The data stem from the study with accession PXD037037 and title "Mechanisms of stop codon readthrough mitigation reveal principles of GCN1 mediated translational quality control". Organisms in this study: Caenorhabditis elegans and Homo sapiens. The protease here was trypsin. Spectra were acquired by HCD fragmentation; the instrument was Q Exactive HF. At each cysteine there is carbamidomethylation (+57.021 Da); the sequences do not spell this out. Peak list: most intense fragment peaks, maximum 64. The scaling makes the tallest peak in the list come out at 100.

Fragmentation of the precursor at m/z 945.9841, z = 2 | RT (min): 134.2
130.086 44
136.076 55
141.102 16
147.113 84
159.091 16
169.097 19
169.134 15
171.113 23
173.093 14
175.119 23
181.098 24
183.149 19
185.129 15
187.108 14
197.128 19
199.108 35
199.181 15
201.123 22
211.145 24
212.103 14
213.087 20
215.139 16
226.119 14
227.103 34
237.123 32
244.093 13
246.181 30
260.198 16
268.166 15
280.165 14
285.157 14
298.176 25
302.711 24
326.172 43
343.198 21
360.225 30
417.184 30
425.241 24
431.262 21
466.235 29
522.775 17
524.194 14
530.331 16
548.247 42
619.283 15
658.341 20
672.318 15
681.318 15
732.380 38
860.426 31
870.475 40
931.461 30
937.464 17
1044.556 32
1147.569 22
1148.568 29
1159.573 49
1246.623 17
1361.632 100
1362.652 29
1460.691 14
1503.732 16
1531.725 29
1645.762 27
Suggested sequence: RFEDALQALDSDVANVK (0.99)
Modifications: none
Elemental formula: C81H131N23O29
Precursor mass error: +2.8 ppm
Observed mass: 1889.954 Da
Peak identities:
130.086 44 y1-NH3
136.076 55 n/a
141.102 16 n/a
147.113 84 y1
159.091 16 n/a
169.097 19 n/a
169.134 15 n/a
171.113 23 VA internal
173.093 14 n/a
175.119 23 n/a
181.098 24 n/a
183.149 19 n/a
185.129 15 AL internal
187.108 14 n/a
197.128 19 n/a
199.108 35 n/a
199.181 15 n/a
201.123 22 n/a
211.145 24 n/a
212.103 14 n/a
213.087 20 n/a
215.139 16 n/a
226.119 14 n/a
227.103 34 n/a
237.123 32 n/a
244.093 13 n/a
246.181 30 y2
260.198 16 n/a
268.166 15 n/a
280.165 14 n/a
285.157 14 VAN internal
298.176 25 n/a
302.711 24 n/a
326.172 43 n/a
343.198 21 y3-NH3
360.225 30 y3
417.184 30 n/a
425.241 24 n/a
431.262 21 y4
466.235 29 b8^2+
522.775 17 b9^2+
524.194 14 n/a
530.331 16 y5
548.247 42 b4
619.283 15 b5
658.341 20 n/a
672.318 15 b12-H2O^2+
681.318 15 b12^2+
732.380 38 n/a
860.426 31 b7
870.475 40 n/a
931.461 30 b8
937.464 17 precursor-NH3^2+
1044.556 32 b9
1147.569 22 n/a
1148.568 29 n/a
1159.573 49 b10
1246.623 17 b11
1361.632 100 b12
1362.652 29 n/a
1460.691 14 b13
1503.732 16 n/a
1531.725 29 b14
1645.762 27 b15